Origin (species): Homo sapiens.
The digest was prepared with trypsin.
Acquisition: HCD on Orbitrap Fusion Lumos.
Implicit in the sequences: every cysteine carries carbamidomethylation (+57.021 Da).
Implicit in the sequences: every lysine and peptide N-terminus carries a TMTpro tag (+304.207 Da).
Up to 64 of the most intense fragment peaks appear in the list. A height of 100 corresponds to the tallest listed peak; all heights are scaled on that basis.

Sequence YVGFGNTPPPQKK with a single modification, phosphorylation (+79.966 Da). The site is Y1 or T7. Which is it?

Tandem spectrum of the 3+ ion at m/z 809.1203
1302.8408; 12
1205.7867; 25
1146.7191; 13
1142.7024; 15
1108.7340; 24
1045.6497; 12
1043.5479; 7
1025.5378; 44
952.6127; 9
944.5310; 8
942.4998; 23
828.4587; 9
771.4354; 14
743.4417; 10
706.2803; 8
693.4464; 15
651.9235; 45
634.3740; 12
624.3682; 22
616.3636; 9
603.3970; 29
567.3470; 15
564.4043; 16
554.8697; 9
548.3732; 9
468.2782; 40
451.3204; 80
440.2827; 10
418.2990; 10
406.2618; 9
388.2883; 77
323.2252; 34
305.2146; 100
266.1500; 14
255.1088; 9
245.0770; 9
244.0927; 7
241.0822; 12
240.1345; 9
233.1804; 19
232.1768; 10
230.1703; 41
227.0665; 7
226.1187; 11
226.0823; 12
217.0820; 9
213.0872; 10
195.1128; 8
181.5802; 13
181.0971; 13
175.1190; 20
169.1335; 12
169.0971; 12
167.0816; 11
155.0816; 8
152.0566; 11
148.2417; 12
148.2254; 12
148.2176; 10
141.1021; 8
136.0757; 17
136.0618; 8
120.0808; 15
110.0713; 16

Result: site T7, YVGFGNT[+79.9663]PPPQKK. The site that agrees with b1 at 468.2782, b3 at 624.3682 and b6 at 942.4998 is T7 and not Y1.

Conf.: firm
Peak annotations:
120.0808,imm F
136.0757,imm Y
305.2146,intact tag
440.2827,a1
451.3204,y1
468.2782,b1
554.8697,y4^2
567.3470,b2
603.3970,y5^2
624.3682,b3
651.9235,y6^2
693.4464,y7-H3PO4^2
743.4417,a4
771.4354,b4
828.4587,b5
942.4998,b6
1025.5378,b7-H3PO4
1108.7340,y4
1205.7867,y5
1302.8408,y6